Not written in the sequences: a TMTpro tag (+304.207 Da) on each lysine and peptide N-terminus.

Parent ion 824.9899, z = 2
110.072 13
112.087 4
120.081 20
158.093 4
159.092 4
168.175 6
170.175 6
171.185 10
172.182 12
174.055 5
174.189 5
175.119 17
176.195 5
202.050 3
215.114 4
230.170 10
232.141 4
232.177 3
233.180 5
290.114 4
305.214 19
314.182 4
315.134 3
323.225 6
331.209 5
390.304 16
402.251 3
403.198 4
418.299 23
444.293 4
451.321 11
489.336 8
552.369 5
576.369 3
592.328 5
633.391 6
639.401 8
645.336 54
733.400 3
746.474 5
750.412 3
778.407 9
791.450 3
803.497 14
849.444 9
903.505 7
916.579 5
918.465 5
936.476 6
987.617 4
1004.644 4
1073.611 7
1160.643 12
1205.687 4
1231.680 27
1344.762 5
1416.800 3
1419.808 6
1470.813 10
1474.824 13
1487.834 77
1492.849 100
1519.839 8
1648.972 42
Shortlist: {"IASGLGLAW(diox)IVGR": "90%"}
PTMs: dioxidation on W9
Molecular formula: C69[13C]7H126N18[15N]2O20
Intensity explained: 44%
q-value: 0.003
Organism: Homo sapiens
Order taken from the database: none
Peak annotations:
* 175.119 = y1
* 232.141 = y2
* 331.209 = y3
* 444.293 = y4
* 733.400 = y6
* 903.505 = y8
* 1073.611 = y10
* 1160.643 = y11
* 1231.680 = y12
* 418.299 = b1
* 489.336 = b2
* 576.369 = b3
* 633.391 = b4
* 746.474 = b5
* 803.497 = b6
* 916.579 = b7
* 987.617 = b8
* 1205.687 = b9
* 158.093 = y1-17
* 215.114 = y2-17
* 314.182 = y3-17
* 645.336 = y5-17
* 390.304 = a1
* 1648.972 = precursor
* 403.198 = int(LAW(diox))
* 112.087 = imm R-17
* 159.092 = imm W
* 305.214 = intact tag

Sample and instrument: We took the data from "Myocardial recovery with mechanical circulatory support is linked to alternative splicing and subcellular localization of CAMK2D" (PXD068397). Derived from Homo sapiens. The peptides result from digestion with trypsin. Measurements were performed with Q Exactive HF-X as the instrument. Multiply charged fragments may be listed at their singly charged m/z, since the data were charge-deconvoluted.